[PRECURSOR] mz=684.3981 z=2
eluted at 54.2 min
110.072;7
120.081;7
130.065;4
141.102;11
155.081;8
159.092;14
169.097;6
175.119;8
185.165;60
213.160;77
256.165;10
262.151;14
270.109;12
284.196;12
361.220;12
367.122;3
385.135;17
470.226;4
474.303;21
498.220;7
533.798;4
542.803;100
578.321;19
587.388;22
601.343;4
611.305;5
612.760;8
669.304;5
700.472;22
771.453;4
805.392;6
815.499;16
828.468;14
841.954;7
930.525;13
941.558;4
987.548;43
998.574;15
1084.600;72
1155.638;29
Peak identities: 175.12 = y1 +R, 262.15 = y2 +S, 361.22 = y3 +V, 474.30 = y4 +L, 587.39 = y5 +L, 700.47 = y6 +L, 815.50 = y7 +D, 930.53 = y8 +D, 987.55 = y9 +G, 1084.60 = y10 +P, 542.80 = y10++, 1155.64 = y11 +A, 578.32 = y11++, 213.16 = b2 +LV, 284.20 = b3 +A, 533.80 = y10-H2O++, 185.17 = a2, 141.10 = internal AP-CO, 155.08 = internal PG, 169.10 = internal AP, 270.11 = internal PGD, 385.14 = internal PGDD, 498.22 = internal PGDDL, 611.31 = internal PGDDLL
Likeliest peptide: LVAPGDDLLLVSR [99%]
Chemical formula: C61H106N16O19; Backbone bonds with an ion: 11 of 12; Protein match: DNA gyrase subunit A (gyrA, Q0RUP1); Species: Frankia alni; Neutral mass: 1366.782 Da; Order not shown by the fragments: L1-V2

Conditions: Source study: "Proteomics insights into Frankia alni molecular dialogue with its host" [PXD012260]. The biological source of the sample is Frankia alni ACN14a. Recorded for this sample: strain: ACN14a. The protein sample was treated with trypsin for digestion. Mass spectrometer: Q Exactive.